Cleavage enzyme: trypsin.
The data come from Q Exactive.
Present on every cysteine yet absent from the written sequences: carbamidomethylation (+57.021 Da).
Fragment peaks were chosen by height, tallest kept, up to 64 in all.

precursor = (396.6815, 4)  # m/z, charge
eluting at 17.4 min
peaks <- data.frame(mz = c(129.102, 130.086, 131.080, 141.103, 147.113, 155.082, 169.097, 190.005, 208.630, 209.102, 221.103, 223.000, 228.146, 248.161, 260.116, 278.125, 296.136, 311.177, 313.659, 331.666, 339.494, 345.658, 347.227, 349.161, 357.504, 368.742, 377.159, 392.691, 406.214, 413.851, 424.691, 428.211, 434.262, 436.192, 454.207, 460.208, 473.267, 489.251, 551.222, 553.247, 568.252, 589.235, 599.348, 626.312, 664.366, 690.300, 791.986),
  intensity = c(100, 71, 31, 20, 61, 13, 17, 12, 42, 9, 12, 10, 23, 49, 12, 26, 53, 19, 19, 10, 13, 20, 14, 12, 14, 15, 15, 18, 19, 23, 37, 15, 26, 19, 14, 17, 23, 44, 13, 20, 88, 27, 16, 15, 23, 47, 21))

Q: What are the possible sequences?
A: SAHGTNPASAHM(+15.99)AGMK
Estimated confidence: 0.95

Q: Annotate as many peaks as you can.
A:
- 147.11: y1 +K
- 406.21: y4 +AGM
- 553.25: y5 +M(+15.99)
- 690.30: y6 +H
- 345.66: y6++
- 424.69: y8++ +SA
- 460.21: y9++ +A
- 339.49: y10+++ +P
- 296.14: b3 +SAH
- 454.21: b5 +GT
- 568.25: b6 +N
- 436.19: b14+++
- 129.10: y1-H2O
- 130.09: y1-NH3
- 489.25: y5-CH4SO
- 626.31: y6-CH4SO
- 313.66: y6-CH4SO++
- 392.69: y8-CH4SO++
- 428.21: y9-CH4SO++
- 278.13: b3-H2O
- 551.22: b6-NH3
- 131.08: a2
- 141.10: internal PA-CO
- 169.10: internal PA
- 209.10: internal AH

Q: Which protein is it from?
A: Glycine dehydrogenase (decarboxylating), mitochondrial (Gldc, Q91W43), residues 654 to 669.